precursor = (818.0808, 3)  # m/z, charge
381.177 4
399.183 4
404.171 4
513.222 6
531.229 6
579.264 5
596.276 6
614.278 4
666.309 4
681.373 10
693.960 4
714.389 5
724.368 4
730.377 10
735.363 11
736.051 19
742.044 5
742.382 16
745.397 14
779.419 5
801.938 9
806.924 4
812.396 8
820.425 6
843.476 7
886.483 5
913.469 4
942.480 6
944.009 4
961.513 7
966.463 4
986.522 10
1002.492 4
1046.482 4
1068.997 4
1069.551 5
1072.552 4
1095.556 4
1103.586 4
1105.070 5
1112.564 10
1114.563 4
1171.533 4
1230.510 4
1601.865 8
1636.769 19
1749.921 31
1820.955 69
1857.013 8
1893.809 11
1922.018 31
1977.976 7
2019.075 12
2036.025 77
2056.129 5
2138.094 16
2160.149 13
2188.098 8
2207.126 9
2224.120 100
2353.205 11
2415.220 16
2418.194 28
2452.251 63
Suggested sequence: EVSTNTAM[+15.9949]IQTS[+27.9949]KTEITELRR - very weak, 10%; alternatively EVSTNTAM[+15.9949]IQTSKTEIT[+27.9949]ELRR - very weak, 10%; alternatively EVSTNTAM[+15.9949]IQT[+27.9949]SKTEITELRR - very weak, 10%; alternatively EVSTNTAM[+15.9949]IQTSKT[+27.9949]EITELRR - very weak, 10%; alternatively another sequence or form - weak, 60%
Neutral mass: 2451.221 Da
Annotated peaks for the first candidate:
399.183	b_4-H2O+
513.222	b_5-H2O+
614.278	b_6-H2O+
681.373	y_11++
742.044	y_19+++
745.397	y_12++
801.938	y_13++
812.396	parent-NH3+++
961.513	y_16++
1112.564	y_19++
1749.921	y_14+
1820.955	y_15+
1922.018	y_16+
2036.025	y_17+
2207.126	y_19-NH3+
2224.120	y_19+

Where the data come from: The sample material stems from Homo sapiens. Conditions of this sample: material: esophageal biopsy. The digestion used trypsin. Measured on timsTOF Pro 2.